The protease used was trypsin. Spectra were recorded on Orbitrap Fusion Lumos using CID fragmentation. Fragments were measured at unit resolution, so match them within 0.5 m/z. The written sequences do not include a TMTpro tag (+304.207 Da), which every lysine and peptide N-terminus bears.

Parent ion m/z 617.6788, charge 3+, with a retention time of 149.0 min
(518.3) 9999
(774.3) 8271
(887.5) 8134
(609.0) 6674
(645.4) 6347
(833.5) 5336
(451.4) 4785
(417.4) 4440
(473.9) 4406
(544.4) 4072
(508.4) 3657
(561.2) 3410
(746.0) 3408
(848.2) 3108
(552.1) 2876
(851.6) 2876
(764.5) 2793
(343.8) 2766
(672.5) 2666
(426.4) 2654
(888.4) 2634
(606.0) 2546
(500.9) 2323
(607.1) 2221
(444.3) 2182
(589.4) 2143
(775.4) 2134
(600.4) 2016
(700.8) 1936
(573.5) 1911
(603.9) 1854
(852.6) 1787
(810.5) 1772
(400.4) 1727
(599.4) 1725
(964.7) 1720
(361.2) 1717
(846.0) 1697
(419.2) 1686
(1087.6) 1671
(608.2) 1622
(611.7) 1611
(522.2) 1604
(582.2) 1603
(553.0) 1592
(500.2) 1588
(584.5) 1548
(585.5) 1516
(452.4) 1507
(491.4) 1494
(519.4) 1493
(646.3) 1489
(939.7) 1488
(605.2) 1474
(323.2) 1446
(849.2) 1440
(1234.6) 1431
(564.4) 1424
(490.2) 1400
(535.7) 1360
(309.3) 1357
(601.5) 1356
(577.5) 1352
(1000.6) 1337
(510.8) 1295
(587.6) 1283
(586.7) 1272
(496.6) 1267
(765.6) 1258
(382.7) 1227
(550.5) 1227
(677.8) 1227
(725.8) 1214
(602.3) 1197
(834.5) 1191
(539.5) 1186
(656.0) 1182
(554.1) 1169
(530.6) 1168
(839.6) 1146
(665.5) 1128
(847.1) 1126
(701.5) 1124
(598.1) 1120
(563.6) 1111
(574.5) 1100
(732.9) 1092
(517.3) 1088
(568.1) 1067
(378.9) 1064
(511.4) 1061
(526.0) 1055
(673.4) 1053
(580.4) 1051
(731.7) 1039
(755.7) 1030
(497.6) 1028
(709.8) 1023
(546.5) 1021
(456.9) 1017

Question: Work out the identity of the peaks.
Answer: y2 at 361.2; b1 at 419.2; y6(2+) at 444.3; b6-H2O(2+) at 473.9; y7(2+) at 500.9; y3 at 508.4; b2 at 518.3; b2 M+1 at 519.4; b7(2+) at 539.5; y8(2+) at 544.4; b3-H2O at 599.4; b3-NH3 at 600.4; b8(2+) at 603.9; y9-H2O(2+) at 609.0; y4 at 645.4; y4 M+1 at 646.3; b9(2+) at 672.5; b10(2+) at 746.0; b4 at 764.5; b4 M+1 at 765.6; y5 at 774.3; y5 M+1 at 775.4; b5-H2O at 833.5; b5 at 851.6; b5 M+1 at 852.6; y6 at 887.5; y6 M+1 at 888.4; b6 at 964.7; y7 at 1000.6; y8 at 1087.6; y9 at 1234.6

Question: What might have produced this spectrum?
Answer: NVVFSIIEHFWR, probability 99%

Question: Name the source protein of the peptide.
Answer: Synaptosomal-associated protein 47 (SNAP47, Q5SQN1), residues 133 to 144.